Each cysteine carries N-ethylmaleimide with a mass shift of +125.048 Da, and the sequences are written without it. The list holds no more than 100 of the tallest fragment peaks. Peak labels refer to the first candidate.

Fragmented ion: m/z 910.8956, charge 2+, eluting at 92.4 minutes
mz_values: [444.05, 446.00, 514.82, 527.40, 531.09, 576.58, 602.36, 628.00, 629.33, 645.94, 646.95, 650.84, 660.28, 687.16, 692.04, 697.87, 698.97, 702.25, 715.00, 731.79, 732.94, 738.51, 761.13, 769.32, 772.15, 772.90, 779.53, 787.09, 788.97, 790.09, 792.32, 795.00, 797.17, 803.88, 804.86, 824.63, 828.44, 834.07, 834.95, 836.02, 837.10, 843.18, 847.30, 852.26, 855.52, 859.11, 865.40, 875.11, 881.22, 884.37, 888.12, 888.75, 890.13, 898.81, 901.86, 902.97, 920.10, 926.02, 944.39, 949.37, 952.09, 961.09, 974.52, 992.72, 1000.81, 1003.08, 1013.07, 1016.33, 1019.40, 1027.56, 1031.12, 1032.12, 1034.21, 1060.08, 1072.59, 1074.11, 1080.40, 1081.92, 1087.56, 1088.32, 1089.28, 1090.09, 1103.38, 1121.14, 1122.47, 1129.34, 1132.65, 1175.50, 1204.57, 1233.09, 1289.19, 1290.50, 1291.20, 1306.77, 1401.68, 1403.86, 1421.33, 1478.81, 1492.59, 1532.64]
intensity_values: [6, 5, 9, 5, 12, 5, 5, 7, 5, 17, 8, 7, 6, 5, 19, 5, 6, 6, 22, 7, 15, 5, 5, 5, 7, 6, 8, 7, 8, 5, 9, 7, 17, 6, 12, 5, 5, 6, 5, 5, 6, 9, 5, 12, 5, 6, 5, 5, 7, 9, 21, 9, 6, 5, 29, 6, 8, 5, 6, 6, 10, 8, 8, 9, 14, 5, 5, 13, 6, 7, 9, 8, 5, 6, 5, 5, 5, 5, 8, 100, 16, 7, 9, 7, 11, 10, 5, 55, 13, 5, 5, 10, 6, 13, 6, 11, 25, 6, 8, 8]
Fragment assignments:
| m/z | ion |
|---|---|
| 692.04 | y5 |
| 920.10 | y7 |
| 1088.32 | y9 |
| 1175.50 | y10 |
| 1421.33 | y12 |
| 1492.59 | y13 |
| 797.17 | y14 2+ |
| 645.94 | b7 |
| 732.94 | b8 |
| 1016.33 | b11 |
| 1129.34 | b12 |
| 446.00 | y4-H2O |
| 628.00 | b7-H2O |
| 901.86 | precursor-H2O 2+ |
| 646.95 | b7 isotope |
| 1089.28 | y9 isotope |
First choice: AGVTADMSPADICDAMK - confident
Calculated mass: 1819.7791 Da | Share of listed intensity explained: 36% | Precursor neutral mass: 1819.777 Da | Stretches of unproven order: A1-V3, D6-M7, P9-A10, C13-K17

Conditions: Proteins were subjected to digestion with trypsin. The fragmentation method was CID, and the measurements were made on Orbitrap Fusion Lumos. Fragment m/z values are accurate only to about 0.5.